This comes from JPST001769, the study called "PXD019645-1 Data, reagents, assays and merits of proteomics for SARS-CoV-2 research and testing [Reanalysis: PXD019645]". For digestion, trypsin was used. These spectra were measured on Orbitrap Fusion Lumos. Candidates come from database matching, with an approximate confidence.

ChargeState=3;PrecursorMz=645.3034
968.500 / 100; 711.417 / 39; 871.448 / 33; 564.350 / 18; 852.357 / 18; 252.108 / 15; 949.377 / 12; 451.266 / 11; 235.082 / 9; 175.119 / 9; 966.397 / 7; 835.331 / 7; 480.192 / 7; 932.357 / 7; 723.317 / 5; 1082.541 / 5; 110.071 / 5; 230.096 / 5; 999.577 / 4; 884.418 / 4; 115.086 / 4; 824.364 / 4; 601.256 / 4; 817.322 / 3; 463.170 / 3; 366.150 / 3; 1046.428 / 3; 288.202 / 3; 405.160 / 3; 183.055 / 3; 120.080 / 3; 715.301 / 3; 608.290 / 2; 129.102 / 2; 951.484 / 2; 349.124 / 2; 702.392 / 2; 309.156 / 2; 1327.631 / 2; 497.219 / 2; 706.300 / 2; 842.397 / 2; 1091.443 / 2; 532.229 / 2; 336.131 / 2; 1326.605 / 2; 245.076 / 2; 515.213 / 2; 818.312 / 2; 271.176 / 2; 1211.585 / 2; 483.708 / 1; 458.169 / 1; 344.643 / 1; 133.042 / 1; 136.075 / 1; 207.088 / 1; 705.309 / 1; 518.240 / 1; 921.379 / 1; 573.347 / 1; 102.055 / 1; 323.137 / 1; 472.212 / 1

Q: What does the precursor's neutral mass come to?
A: 1932.888 Da, obtained as 3 × (m/z − 1.00728).

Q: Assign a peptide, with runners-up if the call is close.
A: NHNNKDENPC(cam)FLYLR (near certain)

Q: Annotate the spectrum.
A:
| m/z | ion |
|---|---|
| 175.12 | y1 |
| 288.20 | y2 |
| 451.27 | y3 |
| 564.35 | y4 |
| 711.42 | y5 |
| 871.45 | y6 |
| 968.50 | y7 |
| 1082.54 | y8 |
| 1211.59 | y9 |
| 1326.61 | y10 |
| 252.11 | b2 |
| 366.15 | b3 |
| 480.19 | b4 |
| 608.29 | b5 |
| 723.32 | b6 |
| 852.36 | b7 |
| 966.40 | b8 |
| 483.71 | b8 2+ |
| 532.23 | b9 2+ |
| 271.18 | y2-NH3 |
| 235.08 | b2-NH3 |
| 349.12 | b3-NH3 |
| 463.17 | b4-NH3 |
| 705.31 | b6-H2O |
| 835.33 | b7-NH3 |
| 949.38 | b8-NH3 |
| 1046.43 | b9-NH3 |
| 824.36 | a7 |
| 245.08 | int(DE) |
| 405.16 | int(PC(cam)F) |
| 472.21 | int(NNKD) |
| 518.24 | int(PC(cam)FL) |
| 102.06 | E immonium |
| 110.07 | H immonium |
| 120.08 | F immonium |
| 133.04 | C(cam) immonium |
| 136.08 | Y immonium |

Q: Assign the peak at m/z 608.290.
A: The peak at m/z 608.290 is b5: the first 5 residues (NHNNK), charge 1+.